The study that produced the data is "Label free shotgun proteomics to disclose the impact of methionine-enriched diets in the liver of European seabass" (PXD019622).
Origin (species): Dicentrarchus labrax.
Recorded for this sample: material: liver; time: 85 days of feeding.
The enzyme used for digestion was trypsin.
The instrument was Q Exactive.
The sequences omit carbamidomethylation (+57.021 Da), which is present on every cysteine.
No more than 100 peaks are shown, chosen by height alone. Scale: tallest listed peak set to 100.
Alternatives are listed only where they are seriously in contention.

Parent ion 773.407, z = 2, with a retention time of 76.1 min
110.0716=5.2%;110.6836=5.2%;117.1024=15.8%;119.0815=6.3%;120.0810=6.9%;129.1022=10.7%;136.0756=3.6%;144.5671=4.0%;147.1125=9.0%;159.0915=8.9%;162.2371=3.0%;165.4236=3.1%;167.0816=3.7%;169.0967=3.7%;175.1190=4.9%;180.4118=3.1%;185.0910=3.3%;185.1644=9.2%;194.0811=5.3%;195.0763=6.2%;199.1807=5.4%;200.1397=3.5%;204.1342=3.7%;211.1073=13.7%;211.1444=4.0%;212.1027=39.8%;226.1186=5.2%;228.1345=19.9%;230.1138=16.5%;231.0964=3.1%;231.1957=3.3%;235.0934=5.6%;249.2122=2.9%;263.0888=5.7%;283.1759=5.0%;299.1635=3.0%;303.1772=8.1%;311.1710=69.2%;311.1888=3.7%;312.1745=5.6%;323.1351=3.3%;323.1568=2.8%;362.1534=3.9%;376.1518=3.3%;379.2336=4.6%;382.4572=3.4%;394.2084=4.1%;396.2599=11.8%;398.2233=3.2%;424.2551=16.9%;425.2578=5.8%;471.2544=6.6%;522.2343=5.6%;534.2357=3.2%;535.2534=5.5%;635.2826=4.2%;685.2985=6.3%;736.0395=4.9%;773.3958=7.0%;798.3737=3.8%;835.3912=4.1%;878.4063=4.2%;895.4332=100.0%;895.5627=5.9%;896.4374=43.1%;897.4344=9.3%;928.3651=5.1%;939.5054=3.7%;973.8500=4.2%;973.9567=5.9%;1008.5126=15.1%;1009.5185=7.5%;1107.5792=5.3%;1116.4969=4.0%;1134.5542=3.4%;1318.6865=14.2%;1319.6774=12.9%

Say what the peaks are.
y1 +K 147.1125, y4 +CTN 522.2343, y5 +Y 685.2985, y6 +L 798.3737, y7 +P 895.4332, y8 +I 1008.5126, y9 +V 1107.5792, y11 +PN 1318.6865, b2 +VQ 228.1345, y1-H2O 129.1022, y7-NH3 878.4063, b2-NH3 211.1073, a2 200.1397, int PNV 311.1710, int PNVI 424.2551, int PLYC 534.2357, int PLYCT 635.2826, imm. Y 136.0756, int PNV iso1 312.1745, int PNVI iso1 425.2578, y7 iso1 896.4374, y7 iso2 897.4344, y8 iso1 1009.5185

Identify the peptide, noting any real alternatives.
VQPNVIPLYCTNK [near certain]